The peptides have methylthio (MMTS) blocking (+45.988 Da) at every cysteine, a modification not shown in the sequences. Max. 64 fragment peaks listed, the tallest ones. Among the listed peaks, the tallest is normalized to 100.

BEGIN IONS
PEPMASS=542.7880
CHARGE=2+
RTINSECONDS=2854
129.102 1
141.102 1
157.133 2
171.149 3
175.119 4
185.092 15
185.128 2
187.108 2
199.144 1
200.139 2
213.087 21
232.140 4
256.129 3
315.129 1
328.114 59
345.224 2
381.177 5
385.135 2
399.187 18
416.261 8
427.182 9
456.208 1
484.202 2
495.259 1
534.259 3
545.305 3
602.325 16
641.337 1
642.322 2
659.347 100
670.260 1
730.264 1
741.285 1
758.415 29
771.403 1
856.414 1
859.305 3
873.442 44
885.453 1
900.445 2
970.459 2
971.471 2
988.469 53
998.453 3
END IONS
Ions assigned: 495.259 = y4, 771.403 = y6, 900.445 = y7, 185.128 = b2, 129.102 = y1-H2O, 157.133 = a2
Best match: IAEYLYANK
Match confidence: 0.90
Formula: C51H77N11O15; Theoretical neutral mass: 1083.5601 Da; Precursor error: +1.3 ppm; Bond coverage: 3 of 8; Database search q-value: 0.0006; From protein: Malic enzyme (Me2, A0A0G2K502); Order taken from the database: I1-A2, Y4-L5, Y6-K9

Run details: Species: Rattus norvegicus. Conditions of this sample: strain: BXH6 recombinant inbred; material: liver; genotype: wild type. Protein digestion was performed with trypsin. Note that the data were acquired on Orbitrap Exploris 480 with HCD fragmentation.